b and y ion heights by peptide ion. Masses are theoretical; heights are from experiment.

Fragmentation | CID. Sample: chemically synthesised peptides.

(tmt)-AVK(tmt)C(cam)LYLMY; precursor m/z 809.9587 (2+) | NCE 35
#1 301.207, 1 = b1
#2 313.122, 1 = y2
#3 400.276, 2 = b2
#4 459.286, 6 = b4++
#5 515.828, 14 = b5++
#6 597.359, 52 = b6++
#7 653.901, 100 = b7++
#8 719.422, 52 = b8++
#9 757.534, 1 = b3
#10 1030.648, 3 = b5
#11 1193.712, 4 = b6
#12 1219.642, 3 = y7
#13 1306.796, 2 = b7
#14 1318.710, 2 = y8

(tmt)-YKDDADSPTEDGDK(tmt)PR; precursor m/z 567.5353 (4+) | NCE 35
#1 175.119, 1 = y1
#2 261.168, 2 = b2++
#3 272.172, 2 = y2
#4 315.218, 7 = y3++
#5 318.681, 7 = b3++
#6 376.195, 30 = b4++
#7 393.234, 1 = b1
#8 401.243, 16 = y5++
#9 411.713, 27 = b5++
#10 415.221, 37 = y9+++
#11 444.232, 16 = y10+++
#12 458.756, 6 = y6++
#13 469.227, 36 = b6++
#14 506.253, 3 = y12+++
#15 512.743, 41 = b7++
#16 521.328, 22 = b2
#17 523.277, 8 = y7++
#18 544.595, 6 = y13+++
#19 561.269, 6 = b8++
#20 573.801, 4 = y8++
#21 582.938, 3 = y14+++
#22 622.328, 77 = y9++
#23 629.430, 4 = y3
#24 636.355, 8 = b3
#25 665.844, 39 = y10++
#26 676.314, 3 = b10++
#27 698.341, 2 = b15+++
#28 723.357, 100 = y11++
#29 733.828, 6 = b11++
#30 751.382, 9 = b4
#31 758.876, 31 = y12++
#32 801.478, 1 = y5
#33 816.389, 6 = y13++
#34 819.852, 2 = b13++
#35 822.419, 3 = b5
#36 873.903, 4 = y14++
#37 937.446, 4 = b6
#38 937.950, 2 = y15++
#39 1024.479, 5 = b7

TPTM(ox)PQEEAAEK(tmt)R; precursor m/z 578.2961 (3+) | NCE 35
#1 175.119, 2 = y1
#2 199.108, 2 = b2
#3 266.692, 4 = y2++
#4 300.155, 1 = b3
#5 366.732, 2 = y4++
#6 402.250, 5 = y5++
#7 447.191, 6 = b4
#8 466.772, 3 = y6++
#9 531.293, 5 = y7++
#10 532.377, 2 = y2
#11 595.322, 3 = y8++
#12 643.849, 100 = y9++
#13 672.302, 3 = b6
#14 717.366, 19 = y10++
#15 767.890, 8 = y11++
#16 779.885, 2 = b12++
#17 803.494, 1 = y5
#18 816.417, 1 = y12++
#19 930.387, 2 = b8
#20 1001.424, 1 = b9

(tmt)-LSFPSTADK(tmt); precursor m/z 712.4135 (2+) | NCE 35
#1 343.254, 29 = b1
#2 375.713, 3 = y5++
#3 376.276, 52 = y1
#4 430.286, 36 = b2
#5 491.303, 6 = y2
#6 562.340, 100 = y3
#7 577.355, 34 = b3
#8 663.387, 5 = y4
#9 674.407, 2 = b4
#10 750.419, 5 = y5
#11 761.440, 3 = b5
#12 847.472, 68 = y6
#13 862.487, 82 = b6
#14 933.524, 4 = b7
#15 994.541, 23 = y7
#16 1048.551, 46 = b8
#17 1081.573, 49 = y8

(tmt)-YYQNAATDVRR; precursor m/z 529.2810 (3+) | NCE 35
#1 166.114, 1 = y2++
#2 175.119, 41 = y1
#3 215.648, 100 = y3++
#4 273.161, 8 = y4++
#5 323.685, 8 = y5++
#6 331.220, 9 = y2
#7 359.204, 16 = y6++
#8 393.234, 3 = b1
#9 394.722, 21 = y7++
#10 430.288, 20 = y3
#11 451.744, 34 = y8++
#12 515.773, 26 = y9++
#13 545.315, 12 = y4
#14 556.297, 97 = b2
#15 597.305, 7 = y10++
#16 646.363, 24 = y5
#17 684.355, 37 = b3
#18 706.362, 84 = b10++
#19 717.400, 28 = y6
#20 788.437, 6 = y7
#21 798.398, 8 = b4
#22 869.435, 11 = b5
#23 902.480, 10 = y8
#24 940.473, 4 = b6
#25 1041.520, 3 = b7
#26 1156.547, 48 = b8
#27 1255.616, 1 = b9

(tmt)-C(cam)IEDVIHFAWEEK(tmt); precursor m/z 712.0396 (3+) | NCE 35
#1 376.276, 34 = y1
#2 390.201, 2 = b1
#3 410.724, 3 = y4++
#4 503.285, 2 = b2
#5 505.318, 42 = y2
#6 519.776, 3 = y6++
#7 548.787, 100 = b7++
#8 588.306, 49 = y7++
#9 622.321, 76 = b8++
#10 632.328, 8 = b3
#11 634.361, 57 = y3
#12 644.848, 9 = y8++
#13 657.839, 90 = b9++
#14 694.382, 53 = y9++
#15 747.354, 41 = b4
#16 750.879, 20 = b10++
#17 751.896, 24 = y10++
#18 815.400, 57 = b11++
#19 816.417, 11 = y11++
#20 820.440, 86 = y4
#21 846.423, 24 = b5
#22 872.959, 6 = y12++
#23 879.922, 33 = b12++
#24 891.477, 78 = y5
#25 959.507, 79 = b6
#26 1038.546, 47 = y6
#27 1096.566, 5 = b7
#28 1175.605, 7 = y7
#29 1314.671, 1 = b9

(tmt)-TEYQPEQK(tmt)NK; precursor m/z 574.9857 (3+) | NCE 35
#1 261.156, 8 = y2
#2 309.710, 4 = y3++
#3 331.218, 8 = b1
#4 373.740, 21 = y4++
#5 438.261, 17 = y5++
#6 460.260, 37 = b2
#7 486.787, 92 = y6++
#8 550.817, 25 = y7++
#9 618.414, 29 = y3
#10 623.324, 37 = b3
#11 632.348, 12 = y8++
#12 696.870, 4 = y9++
#13 731.901, 62 = b8++
#14 746.472, 58 = y4
#15 751.382, 100 = b4
#16 788.922, 37 = b9++
#17 875.515, 8 = y5
#18 972.568, 25 = y6
#19 977.478, 12 = b6

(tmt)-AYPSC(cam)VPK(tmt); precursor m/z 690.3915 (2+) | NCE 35
#1 301.207, 43 = b1
#2 376.276, 8 = y1
#3 458.760, 1 = y6++
#4 464.271, 66 = b2
#5 473.328, 100 = y2
#6 540.292, 8 = y7++
#7 561.323, 2 = b3
#8 572.397, 9 = y3
#9 648.355, 5 = b4
#10 732.428, 6 = y4
#11 808.386, 21 = b5
#12 819.460, 8 = y5
#13 907.455, 32 = b6
#14 916.512, 99 = y6
#15 1079.576, 17 = y7

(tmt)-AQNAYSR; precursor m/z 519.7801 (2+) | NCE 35
#1 175.119, 39 = y1
#2 248.629, 26 = y4++
#3 262.151, 10 = y2
#4 301.207, 26 = b1
#5 305.651, 2 = y5++
#6 369.680, 4 = y6++
#7 425.214, 6 = y3
#8 429.266, 18 = b2
#9 496.251, 46 = y4
#10 543.309, 56 = b3
#11 610.294, 29 = y5
#12 614.346, 100 = b4
#13 738.353, 40 = y6
#14 777.409, 99 = b5
#15 864.441, 65 = b6

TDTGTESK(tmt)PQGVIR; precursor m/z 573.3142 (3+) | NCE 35
#1 175.119, 4 = y1
#2 217.082, 5 = b2
#3 288.203, 2 = y2
#4 318.130, 2 = b3
#5 335.206, 14 = y6++
#6 375.151, 5 = b4
#7 387.271, 2 = y3
#8 444.293, 7 = y4
#9 476.199, 4 = b5
#10 513.835, 14 = y7++
#11 525.269, 69 = b8++
#12 557.351, 31 = y8++
#13 605.241, 4 = b6
#14 621.872, 14 = y9++
#15 637.825, 2 = b10++
#16 666.336, 1 = b11++
#17 669.404, 100 = y6
#18 672.396, 14 = y10++
#19 692.273, 4 = b7
#20 700.907, 29 = y11++
#21 715.870, 5 = b12++
#22 751.430, 35 = y12++
#23 772.412, 10 = b13++
#24 808.944, 2 = y13++
#25 1049.531, 5 = b8

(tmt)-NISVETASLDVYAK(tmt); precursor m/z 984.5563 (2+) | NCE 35
#1 344.213, 26 = b1
#2 376.276, 27 = y1
#3 447.313, 30 = y2
#4 457.297, 32 = b2
#5 544.329, 39 = b3
#6 598.840, 2 = y9++
#7 610.376, 46 = y3
#8 643.398, 29 = b4
#9 709.445, 100 = y4
#10 772.440, 61 = b5
#11 812.953, 1 = y13++
#12 824.472, 40 = y5
#13 873.488, 36 = b6
#14 937.556, 19 = y6
#15 944.525, 38 = b7
#16 1024.588, 51 = y7
#17 1031.557, 19 = b8
#18 1095.625, 35 = y8
#19 1144.641, 5 = b9
#20 1196.672, 51 = y9
#21 1259.668, 81 = b10
#22 1325.715, 42 = y10
#23 1358.736, 24 = b11
#24 1424.783, 17 = y11
#25 1511.815, 40 = y12
#26 1521.800, 16 = b12
#27 1592.837, 11 = b13
#28 1624.900, 10 = y13

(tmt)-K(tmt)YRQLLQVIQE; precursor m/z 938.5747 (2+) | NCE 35
#1 563.833, 2 = y9++
#2 587.428, 4 = b1
#3 616.330, 2 = y5
#4 630.913, 8 = b6++
#5 645.364, 6 = y10++
#6 694.943, 73 = b7++
#7 729.414, 2 = y6
#8 744.477, 61 = b8++
#9 750.491, 4 = b2
#10 801.019, 64 = b9++
#11 842.498, 4 = y7
#12 865.048, 100 = b10++
#13 906.593, 33 = b3
#14 1034.651, 2 = b4
#15 1126.658, 1 = y9
#16 1147.735, 2 = b5
#17 1260.819, 6 = b6
#18 1289.721, 7 = y10
#19 1388.878, 5 = b7
#20 1487.946, 5 = b8
#21 1601.030, 4 = b9

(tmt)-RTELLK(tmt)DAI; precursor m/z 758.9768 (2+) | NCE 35
#1 386.271, 2 = b1
#2 600.397, 6 = b6++
#3 616.362, 5 = b3
#4 657.911, 100 = b7++
#5 675.424, 2 = y4
#6 693.429, 13 = b8++
#7 729.446, 4 = b4
#8 788.508, 1 = y5
#9 901.592, 4 = y6
#10 1131.682, 3 = y8